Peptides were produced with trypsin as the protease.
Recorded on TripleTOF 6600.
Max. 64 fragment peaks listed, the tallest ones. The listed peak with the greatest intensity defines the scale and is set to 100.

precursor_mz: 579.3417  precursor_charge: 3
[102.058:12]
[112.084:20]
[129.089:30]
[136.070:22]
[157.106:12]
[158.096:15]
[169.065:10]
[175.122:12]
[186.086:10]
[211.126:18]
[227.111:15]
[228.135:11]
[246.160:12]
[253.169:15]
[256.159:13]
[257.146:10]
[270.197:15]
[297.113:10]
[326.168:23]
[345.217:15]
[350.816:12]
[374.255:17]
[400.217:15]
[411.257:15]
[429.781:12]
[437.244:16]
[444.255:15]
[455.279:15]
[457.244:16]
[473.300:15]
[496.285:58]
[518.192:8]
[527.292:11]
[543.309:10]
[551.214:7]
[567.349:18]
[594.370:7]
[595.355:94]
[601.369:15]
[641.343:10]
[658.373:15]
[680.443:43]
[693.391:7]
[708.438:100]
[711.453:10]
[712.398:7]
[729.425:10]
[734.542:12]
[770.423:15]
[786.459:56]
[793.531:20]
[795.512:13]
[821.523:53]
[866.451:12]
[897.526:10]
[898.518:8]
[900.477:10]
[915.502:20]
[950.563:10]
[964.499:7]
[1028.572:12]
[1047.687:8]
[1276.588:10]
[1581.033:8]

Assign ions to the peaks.
374.255 y3, 601.369 y5, 729.425 y6, 786.459 y7, 915.502 y8, 1028.572 y9, 270.197 b2, 496.285 b4, 595.355 b5, 708.438 b6, 821.523 b7, 950.563 b8, 712.398 y6-NH3, 253.169 b2-NH3, 175.122 b3-H2O++, 680.443 a6, 793.531 a7, 186.086 int GQ, 228.135 int QV, 326.168 int PEV

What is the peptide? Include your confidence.
LRPEVLLEGQQVARK
Probability correct: 0.99

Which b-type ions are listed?
b2, b4, b5, b6, b7 and b8.

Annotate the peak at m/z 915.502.
m/z 915.502 is due to y8, that is, the last 8 residues (EGQQVARK), charge 1+.

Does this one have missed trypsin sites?
Yes, 1; the enzyme did not cut after R14.